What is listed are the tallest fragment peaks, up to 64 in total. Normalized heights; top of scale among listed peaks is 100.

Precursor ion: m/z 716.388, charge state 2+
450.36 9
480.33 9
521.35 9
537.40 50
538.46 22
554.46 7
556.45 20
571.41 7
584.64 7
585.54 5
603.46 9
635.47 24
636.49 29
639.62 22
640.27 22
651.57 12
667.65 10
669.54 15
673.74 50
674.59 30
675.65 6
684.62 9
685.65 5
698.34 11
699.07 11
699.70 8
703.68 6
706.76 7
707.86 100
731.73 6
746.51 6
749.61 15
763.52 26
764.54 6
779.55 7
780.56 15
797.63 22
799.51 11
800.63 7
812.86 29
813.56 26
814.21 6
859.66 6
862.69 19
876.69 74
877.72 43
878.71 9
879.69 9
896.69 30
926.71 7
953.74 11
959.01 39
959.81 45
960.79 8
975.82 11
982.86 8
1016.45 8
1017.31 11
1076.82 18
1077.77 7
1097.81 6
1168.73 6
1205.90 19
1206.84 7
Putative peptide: LLETVLQNADTSK
How sure: 99%
Modifications: none; Theoretical neutral mass: 1430.7617 Da; Share of listed intensity explained: 41%; Precursor neutral mass: 1430.761 Da; Residues whose order the peaks leave open: T4-V5, T11-K13
Fragment assignments:
707.86 → precursor-H2O++
876.69 → y8+
877.72 → y8+ iso1
763.52 → y7+
635.47 → y6+
797.63 → b7+
556.45 → b5+
1205.90 → y11+
1076.82 → y10+
669.54 → b6+
780.56 → b7-NH3+
651.57 → b6-H2O+
603.46 → y11++
450.36 → y4+
521.35 → y5+
1206.84 → y11+ iso1
779.55 → b7-H2O+
1077.77 → y10+ iso1
746.51 → y7-NH3+
859.66 → y8-NH3+
764.54 → y7+ iso1
1097.81 → b10+

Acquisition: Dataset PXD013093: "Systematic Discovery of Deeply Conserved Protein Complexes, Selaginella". Organism of origin: Selaginella moellendorffii. Experimental condition: run type: fraction series; material: green tissue; extract: native protein extract, size exclusion chromatography; fraction: SEC fraction 06. Proteolytic enzyme: trypsin. MS used: Orbitrap Fusion Lumos. Fragment m/z values are accurate only to about 0.5.